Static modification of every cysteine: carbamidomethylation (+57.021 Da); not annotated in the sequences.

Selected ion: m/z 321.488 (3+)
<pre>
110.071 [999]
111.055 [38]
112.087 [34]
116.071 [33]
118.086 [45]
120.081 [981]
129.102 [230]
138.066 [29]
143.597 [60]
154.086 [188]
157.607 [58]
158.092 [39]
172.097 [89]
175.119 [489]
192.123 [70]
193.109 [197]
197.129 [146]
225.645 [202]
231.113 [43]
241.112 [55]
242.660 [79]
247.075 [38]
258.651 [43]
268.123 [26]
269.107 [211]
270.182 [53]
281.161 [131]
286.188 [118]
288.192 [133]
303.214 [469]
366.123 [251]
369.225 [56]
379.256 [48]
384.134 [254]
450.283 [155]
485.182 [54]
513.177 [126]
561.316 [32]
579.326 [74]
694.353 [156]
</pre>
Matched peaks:
ion	m/z
y_1 +R	175.119
y_2 +K	303.214
y_3 +F	450.283
y_3(2+)	225.645
y_4 +E	579.326
y_5 +D	694.353
b_2 +HM	269.107
b_3 +D	384.134
b_4 +E	513.177
y_1-17	158.092
y_2-17	286.188
y_2-17(2+)	143.597
y_4-18	561.316
y_4-18(2+)	281.161
b_3-18	366.123
a_2	241.112
a_4	485.182
MD internal	247.075
Imm-H	110.071
Imm-R-17	112.087
Imm-F	120.081
First choice: HMDEFKR
Chance of being right: 0.99
Elemental formula: C41H63N13O12S; Bonds covered: 5 of 6

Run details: Sample origin: Homo sapiens. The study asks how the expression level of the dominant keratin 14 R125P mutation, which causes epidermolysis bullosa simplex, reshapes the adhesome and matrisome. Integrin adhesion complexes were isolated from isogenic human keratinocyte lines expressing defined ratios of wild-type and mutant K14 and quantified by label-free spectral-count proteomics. Recorded for this sample: material: integrin adhesion complexes from keratinocytes; time: 72 h culture; extract: DTBP-crosslinked integrin adhesion complex isolation, in-gel trypsin digestion. Protease: trypsin. Spectra were acquired on Q Exactive HF.